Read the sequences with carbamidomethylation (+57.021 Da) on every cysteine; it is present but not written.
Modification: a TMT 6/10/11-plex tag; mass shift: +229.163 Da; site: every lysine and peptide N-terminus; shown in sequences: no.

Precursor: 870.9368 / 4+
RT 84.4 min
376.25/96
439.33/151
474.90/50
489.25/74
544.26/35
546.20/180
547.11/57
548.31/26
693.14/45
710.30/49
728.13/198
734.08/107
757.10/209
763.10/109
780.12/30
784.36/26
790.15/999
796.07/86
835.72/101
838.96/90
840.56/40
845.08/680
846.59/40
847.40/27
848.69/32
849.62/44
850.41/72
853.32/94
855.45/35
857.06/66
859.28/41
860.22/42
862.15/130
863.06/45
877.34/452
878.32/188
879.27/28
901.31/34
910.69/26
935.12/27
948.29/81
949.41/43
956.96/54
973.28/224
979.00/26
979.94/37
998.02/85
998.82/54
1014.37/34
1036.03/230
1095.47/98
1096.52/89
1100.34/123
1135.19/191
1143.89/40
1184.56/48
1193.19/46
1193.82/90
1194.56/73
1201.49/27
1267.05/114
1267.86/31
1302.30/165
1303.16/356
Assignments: y6 = 877.34, y6 M+1 = 878.32, y3 = 546.20, b20++ = 1302.30, y6++ = 439.33, b16++ = 1100.34, b19++ = 1267.05, b5 = 763.10, y8 = 1095.47, y1 = 376.25, b18++ = 1193.82, y2 = 489.25, y9 = 1194.56, y3 M+1 = 547.11, b13++ = 956.96, y6-H2O = 859.28, b17++ = 1143.89
Ranking: {"SEDDSAKFDSNEEDTASVFAPSFGLK": 0.99}
Modified residues: only the fixed ones | Formula: C144[13C]12H237N32[15N]3O54 | Monoisotopic mass: 3479.7189 Da | Mass error: -0.2 ppm | Bonds covered: 10 of 25 | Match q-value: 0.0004 | Source protein: DNA topoisomerase 2-beta (Top2b, Q64511) | Residues whose order the peaks leave open: S1-S5, A6-E13, D14-A16, P21-F23

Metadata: This one is from Mus musculus. Proteins were digested with trypsin. Ion dissociation was performed by CID. Expect fragment mass errors of up to 0.5 m/z.